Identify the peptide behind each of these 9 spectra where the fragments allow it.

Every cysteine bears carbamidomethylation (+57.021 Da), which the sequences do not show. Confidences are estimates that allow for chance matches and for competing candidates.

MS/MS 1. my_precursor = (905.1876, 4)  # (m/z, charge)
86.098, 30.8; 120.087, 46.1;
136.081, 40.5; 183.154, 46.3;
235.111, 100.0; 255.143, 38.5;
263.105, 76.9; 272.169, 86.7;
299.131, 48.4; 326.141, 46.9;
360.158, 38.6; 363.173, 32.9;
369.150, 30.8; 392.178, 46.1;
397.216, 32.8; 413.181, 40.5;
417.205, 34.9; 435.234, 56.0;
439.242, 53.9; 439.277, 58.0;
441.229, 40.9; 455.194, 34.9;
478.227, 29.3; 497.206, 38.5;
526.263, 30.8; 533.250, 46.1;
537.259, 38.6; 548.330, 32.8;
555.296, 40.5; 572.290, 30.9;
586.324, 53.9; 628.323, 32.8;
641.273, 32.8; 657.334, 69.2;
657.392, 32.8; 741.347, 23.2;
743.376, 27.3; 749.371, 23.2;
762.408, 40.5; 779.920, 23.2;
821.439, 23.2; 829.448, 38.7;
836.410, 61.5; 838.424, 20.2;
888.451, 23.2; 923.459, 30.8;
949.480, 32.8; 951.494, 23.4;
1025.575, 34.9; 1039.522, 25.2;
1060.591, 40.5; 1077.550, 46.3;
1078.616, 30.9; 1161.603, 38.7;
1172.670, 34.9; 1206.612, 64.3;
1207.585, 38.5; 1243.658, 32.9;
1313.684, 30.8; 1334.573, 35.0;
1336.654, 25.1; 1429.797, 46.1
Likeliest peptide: DFFPLLDFAYMPNNSLTPSLQEQLCQLYPR 90%
Chemical formula: C166H245N39O48S2
Monoisotopic mass: 3616.7371 Da
Bonds covered: 8 of 29
Species: Homo sapiens
Observed mass: 3616.721 Da
Peak annotations: y2+ = 272.17, y3+ = 435.23, y4+ = 548.33, y6+ = 836.41, y7+ = 949.48, y8+ = 1077.55, y9+ = 1206.61, b2+ = 263.11, y2-NH3+ = 255.14, a2+ = 235.11, int. PNNS = 413.18, int. DFAY = 497.21, int. PNNSL = 526.26, int. PLLDF = 586.32, immonium L/I = 86.10

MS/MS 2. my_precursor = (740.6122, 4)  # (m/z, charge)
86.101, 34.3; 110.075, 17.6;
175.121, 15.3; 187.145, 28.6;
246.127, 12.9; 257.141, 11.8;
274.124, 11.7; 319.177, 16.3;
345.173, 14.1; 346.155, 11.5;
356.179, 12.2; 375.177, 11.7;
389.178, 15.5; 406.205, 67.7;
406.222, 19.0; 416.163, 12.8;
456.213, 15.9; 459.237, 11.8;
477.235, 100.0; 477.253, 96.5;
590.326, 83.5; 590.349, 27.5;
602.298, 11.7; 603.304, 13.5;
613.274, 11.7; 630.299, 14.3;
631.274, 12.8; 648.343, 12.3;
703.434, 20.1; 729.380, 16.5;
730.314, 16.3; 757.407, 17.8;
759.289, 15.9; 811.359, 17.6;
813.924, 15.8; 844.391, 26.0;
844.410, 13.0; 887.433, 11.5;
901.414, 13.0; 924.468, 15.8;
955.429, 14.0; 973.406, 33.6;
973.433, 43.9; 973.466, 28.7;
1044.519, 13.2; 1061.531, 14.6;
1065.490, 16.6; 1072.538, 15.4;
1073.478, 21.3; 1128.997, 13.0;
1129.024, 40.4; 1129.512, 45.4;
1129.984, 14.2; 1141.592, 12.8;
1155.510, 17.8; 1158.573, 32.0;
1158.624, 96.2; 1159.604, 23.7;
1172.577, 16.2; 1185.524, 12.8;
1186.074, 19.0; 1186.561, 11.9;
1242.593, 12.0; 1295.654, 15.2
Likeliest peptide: TLYDHVDEVTCLAFHPTEQILASGSR 90%
Chemical formula: C129H199N35O43S
Monoisotopic mass: 2958.4182 Da
Bonds covered: 13 of 25
Species: Homo sapiens
Observed mass: 2958.420 Da
Peak annotations: y1+ = 175.12, y3+ = 319.18, y4+ = 406.21, y5+ = 477.24, y6+ = 590.33, y11+ = 1158.62, y12+ = 1295.65, y12++ = 648.34, y14++ = 757.41, y15++ = 813.92, b5+ = 630.30, b7+ = 844.39, b8+ = 973.43, b15++ = 901.41, b19++ = 1129.02, y4-NH3+ = 389.18, y5-H2O+ = 459.24, y10-NH3+ = 1044.52, y11-NH3+ = 1141.59, b6-H2O++ = 356.18, b8-H2O+ = 955.43, b10-H2O+ = 1155.51, a2+ = 187.15, a5+ = 602.30, int. CL-CO = 246.13, int. CL = 274.12, int. YDH = 416.16, int. PTEQ = 456.21, immonium H = 110.08

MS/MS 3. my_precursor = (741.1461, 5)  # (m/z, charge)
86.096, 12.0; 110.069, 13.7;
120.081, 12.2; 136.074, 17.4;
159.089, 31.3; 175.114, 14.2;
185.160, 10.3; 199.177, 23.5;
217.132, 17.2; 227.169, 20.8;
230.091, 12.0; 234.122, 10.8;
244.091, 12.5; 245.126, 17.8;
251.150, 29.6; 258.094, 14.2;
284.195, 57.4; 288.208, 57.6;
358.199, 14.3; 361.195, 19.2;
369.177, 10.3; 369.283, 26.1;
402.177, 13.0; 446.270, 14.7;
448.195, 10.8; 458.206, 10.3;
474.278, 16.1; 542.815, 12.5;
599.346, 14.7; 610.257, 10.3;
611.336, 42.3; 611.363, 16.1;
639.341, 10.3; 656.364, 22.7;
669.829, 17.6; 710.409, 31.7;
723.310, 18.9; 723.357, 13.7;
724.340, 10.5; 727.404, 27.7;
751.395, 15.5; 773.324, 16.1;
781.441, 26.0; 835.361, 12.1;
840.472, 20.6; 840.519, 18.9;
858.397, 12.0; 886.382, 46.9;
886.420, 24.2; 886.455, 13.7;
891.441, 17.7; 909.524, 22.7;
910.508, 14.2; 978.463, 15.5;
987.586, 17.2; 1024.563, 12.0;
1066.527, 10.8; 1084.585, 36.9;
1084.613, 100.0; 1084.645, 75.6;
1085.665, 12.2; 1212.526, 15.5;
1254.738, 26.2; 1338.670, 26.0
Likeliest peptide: LHLDEDYPCSLVGNWNTWYGEQDQAVHLWR 90%
Chemical formula: C167H233N45O50S
Monoisotopic mass: 3700.6794 Da
Bonds covered: 8 of 29
Species: Homo sapiens
Observed mass: 3700.694 Da
Peak annotations: y2+ = 361.20, y3+ = 474.28, y4+ = 611.34, y5+ = 710.41, y6+ = 781.44, y11+ = 1338.67, y11++ = 669.83, b2+ = 251.15, b7+ = 886.38, y14-NH3++ = 886.42, a7+ = 858.40, int. WNT = 402.18, int. PCSL = 458.21, immonium L/I = 86.10, immonium H = 110.07, immonium Y = 136.07, immonium W = 159.09

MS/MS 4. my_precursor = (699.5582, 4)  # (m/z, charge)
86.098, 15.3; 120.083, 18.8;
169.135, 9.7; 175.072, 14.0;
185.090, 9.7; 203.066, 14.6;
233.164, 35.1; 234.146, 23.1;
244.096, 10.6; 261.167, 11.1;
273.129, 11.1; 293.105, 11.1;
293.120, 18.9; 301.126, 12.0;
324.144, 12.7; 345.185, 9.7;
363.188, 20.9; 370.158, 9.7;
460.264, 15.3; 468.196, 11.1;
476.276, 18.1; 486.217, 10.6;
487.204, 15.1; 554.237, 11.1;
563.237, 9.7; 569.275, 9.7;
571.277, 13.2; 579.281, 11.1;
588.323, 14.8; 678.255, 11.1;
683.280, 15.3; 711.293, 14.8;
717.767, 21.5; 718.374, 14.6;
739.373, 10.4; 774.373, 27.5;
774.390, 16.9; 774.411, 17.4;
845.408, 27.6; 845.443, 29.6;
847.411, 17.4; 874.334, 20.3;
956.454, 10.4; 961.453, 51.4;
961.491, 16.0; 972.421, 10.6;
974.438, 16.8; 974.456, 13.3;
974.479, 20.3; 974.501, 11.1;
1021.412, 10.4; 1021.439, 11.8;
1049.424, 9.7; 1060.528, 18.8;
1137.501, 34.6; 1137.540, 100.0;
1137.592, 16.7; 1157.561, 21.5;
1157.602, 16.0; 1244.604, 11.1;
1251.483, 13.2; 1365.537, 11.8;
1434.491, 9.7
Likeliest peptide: DSGQWHYFDDNSVSPVNENQIESK 99%
Chemical formula: C120H171N33O45
Monoisotopic mass: 2794.2107 Da
Bonds covered: 15 of 23
Species: Homo sapiens
Observed mass: 2794.204 Da
Peak annotations: y2+ = 234.15, y3+ = 363.19, y4+ = 476.28, y6+ = 718.37, y7+ = 847.41, y8+ = 961.45, y9+ = 1060.53, y10+ = 1157.56, y11+ = 1244.60, b2+ = 203.07, b6+ = 711.29, b7+ = 874.33, b8+ = 1021.41, b10+ = 1251.48, b11+ = 1365.54, b12-H2O++ = 717.77, a2+ = 175.07, immonium L/I = 86.10, immonium F = 120.08

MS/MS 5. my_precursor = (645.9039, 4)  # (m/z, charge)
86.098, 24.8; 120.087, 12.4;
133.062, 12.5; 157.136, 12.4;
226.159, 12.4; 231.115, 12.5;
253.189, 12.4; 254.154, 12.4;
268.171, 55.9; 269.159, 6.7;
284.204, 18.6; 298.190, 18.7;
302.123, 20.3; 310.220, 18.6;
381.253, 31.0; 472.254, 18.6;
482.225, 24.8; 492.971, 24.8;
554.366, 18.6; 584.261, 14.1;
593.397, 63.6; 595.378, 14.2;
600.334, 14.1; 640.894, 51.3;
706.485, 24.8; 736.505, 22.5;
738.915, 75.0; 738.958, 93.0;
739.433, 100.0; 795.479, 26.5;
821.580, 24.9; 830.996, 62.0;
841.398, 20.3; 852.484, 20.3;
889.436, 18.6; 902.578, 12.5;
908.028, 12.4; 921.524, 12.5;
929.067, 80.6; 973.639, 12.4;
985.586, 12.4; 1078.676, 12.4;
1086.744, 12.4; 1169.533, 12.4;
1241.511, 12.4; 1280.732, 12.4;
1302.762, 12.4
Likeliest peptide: LAVLLTLPVALPVGQLLELAARPGR 60%
Observed mass: 2579.586 Da
Peak annotations: y12+ = 1280.73, y15++ = 795.48, y16++ = 831.00, y18++ = 929.07, y19++ = 985.59, y8-NH3+ = 852.48, b6-H2O+ = 593.40, b7-H2O+ = 706.49, b10-H2O+ = 973.64, b11-H2O+ = 1086.74, a2+ = 157.14, immonium L/I = 86.10

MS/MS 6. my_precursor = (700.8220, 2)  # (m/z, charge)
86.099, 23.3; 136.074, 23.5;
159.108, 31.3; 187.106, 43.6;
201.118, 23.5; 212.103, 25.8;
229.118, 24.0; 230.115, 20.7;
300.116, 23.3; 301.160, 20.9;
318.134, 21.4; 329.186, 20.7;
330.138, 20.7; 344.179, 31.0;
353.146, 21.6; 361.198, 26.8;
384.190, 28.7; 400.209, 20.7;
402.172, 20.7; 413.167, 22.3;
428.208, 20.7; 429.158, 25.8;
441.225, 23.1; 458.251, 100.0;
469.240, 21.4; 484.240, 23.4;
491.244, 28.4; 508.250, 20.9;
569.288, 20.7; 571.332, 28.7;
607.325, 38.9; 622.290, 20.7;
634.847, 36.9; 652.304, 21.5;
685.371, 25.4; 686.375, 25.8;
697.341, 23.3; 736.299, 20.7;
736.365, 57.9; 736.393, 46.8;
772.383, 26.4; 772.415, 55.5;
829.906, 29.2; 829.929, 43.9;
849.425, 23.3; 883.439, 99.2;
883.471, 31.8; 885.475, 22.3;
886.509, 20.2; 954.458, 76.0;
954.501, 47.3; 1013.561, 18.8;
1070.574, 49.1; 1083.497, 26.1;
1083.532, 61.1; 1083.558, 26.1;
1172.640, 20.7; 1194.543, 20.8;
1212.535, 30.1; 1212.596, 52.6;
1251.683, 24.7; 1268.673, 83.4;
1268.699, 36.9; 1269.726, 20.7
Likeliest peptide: STEEAFEVFWR 99%
Chemical formula: C65H89N15O20
Monoisotopic mass: 1399.6408 Da
Bonds covered: 6 of 10
Species: Homo sapiens
Observed mass: 1399.629 Da
Peak annotations: y2+ = 361.20, y4+ = 607.33, y5+ = 736.37, y6+ = 883.44, y7+ = 954.50, y8+ = 1083.53, b3+ = 318.13, y3-NH3+ = 491.24, y7-NH3++ = 469.24, y9-H2O+ = 1194.54, b3-H2O+ = 300.12, b4-H2O+ = 429.16

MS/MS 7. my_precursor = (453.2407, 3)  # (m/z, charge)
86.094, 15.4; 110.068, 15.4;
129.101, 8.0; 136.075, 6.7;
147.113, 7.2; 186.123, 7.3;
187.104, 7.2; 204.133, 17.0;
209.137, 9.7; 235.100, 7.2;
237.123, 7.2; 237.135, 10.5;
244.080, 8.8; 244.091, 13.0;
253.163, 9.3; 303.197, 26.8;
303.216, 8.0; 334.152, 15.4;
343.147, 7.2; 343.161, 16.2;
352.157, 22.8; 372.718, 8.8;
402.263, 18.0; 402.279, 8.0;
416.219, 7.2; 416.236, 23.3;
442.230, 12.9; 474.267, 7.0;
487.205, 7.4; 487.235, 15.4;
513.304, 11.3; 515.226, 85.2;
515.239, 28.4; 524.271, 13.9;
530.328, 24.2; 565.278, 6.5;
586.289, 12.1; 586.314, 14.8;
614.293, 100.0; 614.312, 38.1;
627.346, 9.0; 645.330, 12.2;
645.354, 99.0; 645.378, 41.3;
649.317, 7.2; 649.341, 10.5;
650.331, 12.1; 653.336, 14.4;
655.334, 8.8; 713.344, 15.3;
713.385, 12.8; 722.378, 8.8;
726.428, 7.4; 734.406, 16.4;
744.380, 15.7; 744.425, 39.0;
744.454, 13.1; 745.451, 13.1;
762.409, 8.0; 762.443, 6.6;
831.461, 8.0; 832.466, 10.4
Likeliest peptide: HVDYVVDQVVGK 99%
Chemical formula: C61H96N16O19
Monoisotopic mass: 1356.7038 Da
Bonds covered: 10 of 11
Species: Homo sapiens
Observed mass: 1356.700 Da
Peak annotations: y1+ = 147.11, y2+ = 204.13, y3+ = 303.20, y4+ = 402.26, y5+ = 530.33, y6+ = 645.35, y7+ = 744.43, y7++ = 372.72, b2+ = 237.14, b3+ = 352.16, b4+ = 515.23, b5+ = 614.29, y1-H2O+ = 129.10, y2-H2O+ = 186.12, y5-NH3+ = 513.30, y6-H2O+ = 627.35, y7-H2O+ = 726.43, b3-H2O+ = 334.15, a2+ = 209.14, int. DQ = 244.09, int. VDQ = 343.16, int. VVDQ = 442.23, immonium Y = 136.08

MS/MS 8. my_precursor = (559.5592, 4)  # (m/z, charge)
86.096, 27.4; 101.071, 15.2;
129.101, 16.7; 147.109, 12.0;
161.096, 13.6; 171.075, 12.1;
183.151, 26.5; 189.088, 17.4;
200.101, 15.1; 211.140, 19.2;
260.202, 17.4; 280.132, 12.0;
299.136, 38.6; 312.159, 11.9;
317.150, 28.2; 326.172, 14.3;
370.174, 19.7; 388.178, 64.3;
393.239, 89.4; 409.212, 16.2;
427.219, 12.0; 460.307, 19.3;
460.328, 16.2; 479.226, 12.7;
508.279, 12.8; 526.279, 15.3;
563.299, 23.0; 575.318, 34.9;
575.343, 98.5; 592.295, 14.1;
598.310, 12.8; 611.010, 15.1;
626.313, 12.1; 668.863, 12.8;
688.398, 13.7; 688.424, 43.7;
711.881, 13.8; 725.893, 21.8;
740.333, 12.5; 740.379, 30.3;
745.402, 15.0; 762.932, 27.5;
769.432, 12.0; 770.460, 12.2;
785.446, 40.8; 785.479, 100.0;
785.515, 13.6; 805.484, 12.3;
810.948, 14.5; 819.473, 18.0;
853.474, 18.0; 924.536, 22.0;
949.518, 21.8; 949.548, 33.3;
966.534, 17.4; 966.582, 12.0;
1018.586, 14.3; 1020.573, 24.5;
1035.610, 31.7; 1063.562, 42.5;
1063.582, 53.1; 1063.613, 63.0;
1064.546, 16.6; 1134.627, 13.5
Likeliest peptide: STQAPLIIRPDSGNPLDTVLK 99%
Chemical formula: C98H167N27O32
Monoisotopic mass: 2234.2270 Da
Bonds covered: 10 of 20
Species: Homo sapiens
Observed mass: 2234.208 Da
Peak annotations: y4+ = 460.31, y5+ = 575.34, y6+ = 688.42, y7+ = 785.48, y7++ = 393.24, y14++ = 762.93, y15++ = 819.47, y17++ = 924.54, b2+ = 189.09, b3+ = 317.15, b4+ = 388.18, b6+ = 598.31, b13++ = 668.86, b14++ = 725.89, y1-H2O+ = 129.10, y15-NH3++ = 810.95, b2-H2O+ = 171.08, b3-H2O+ = 299.14, b4-H2O+ = 370.17, int. PLD = 326.17, int. PLDT = 427.22, immonium L/I = 86.10, immonium Q = 101.07

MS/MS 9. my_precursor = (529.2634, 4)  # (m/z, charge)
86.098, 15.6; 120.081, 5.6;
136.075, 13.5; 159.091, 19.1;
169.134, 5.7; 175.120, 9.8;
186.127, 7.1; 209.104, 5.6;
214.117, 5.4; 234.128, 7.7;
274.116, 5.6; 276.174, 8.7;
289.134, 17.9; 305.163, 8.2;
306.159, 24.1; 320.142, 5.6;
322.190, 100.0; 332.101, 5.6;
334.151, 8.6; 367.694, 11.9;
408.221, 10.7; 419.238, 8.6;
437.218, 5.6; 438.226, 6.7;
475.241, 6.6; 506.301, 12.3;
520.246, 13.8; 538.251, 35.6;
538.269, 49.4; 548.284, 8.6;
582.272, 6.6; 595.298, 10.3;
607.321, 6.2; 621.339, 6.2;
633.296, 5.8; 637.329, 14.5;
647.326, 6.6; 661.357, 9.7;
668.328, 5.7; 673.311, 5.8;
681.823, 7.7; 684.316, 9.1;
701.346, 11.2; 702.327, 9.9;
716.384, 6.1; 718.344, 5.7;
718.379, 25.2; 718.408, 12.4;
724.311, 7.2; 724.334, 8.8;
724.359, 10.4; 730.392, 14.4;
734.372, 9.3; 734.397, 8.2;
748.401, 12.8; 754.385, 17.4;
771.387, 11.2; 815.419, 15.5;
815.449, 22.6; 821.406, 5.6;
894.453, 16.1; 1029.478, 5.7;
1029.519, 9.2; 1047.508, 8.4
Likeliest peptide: WFNGQPIHAELSPVTDFR 90%
Chemical formula: C98H140N26O27
Monoisotopic mass: 2113.0381 Da
Bonds covered: 8 of 17
Species: Homo sapiens
Observed mass: 2113.024 Da
Peak annotations: y1+ = 175.12, y2+ = 322.19, y3+ = 437.22, y4+ = 538.27, y5+ = 637.33, y6+ = 734.37, y6++ = 367.69, y7+ = 821.41, b2+ = 334.15, b11++ = 647.33, y2-NH3+ = 305.16, y4-H2O+ = 520.25, y6-H2O+ = 716.38, b10-NH3++ = 582.27, b12-H2O++ = 681.82, a2+ = 306.16, int. HA = 209.10, int. PIHA = 419.24, int. PIHAE = 548.28, immonium L/I = 86.10, immonium F = 120.08, immonium W = 159.09

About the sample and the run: Material from Homo sapiens was analysed. Tryptic peptides from 4 µg cell lysate, injected onto 2 m monolithic silica C18 capillary column (100 µm i.d.), 8 h gradient at 500 nL/min, TripleTOF 5600. Digestion protease: trypsin. The measurements were made on TripleTOF 5600.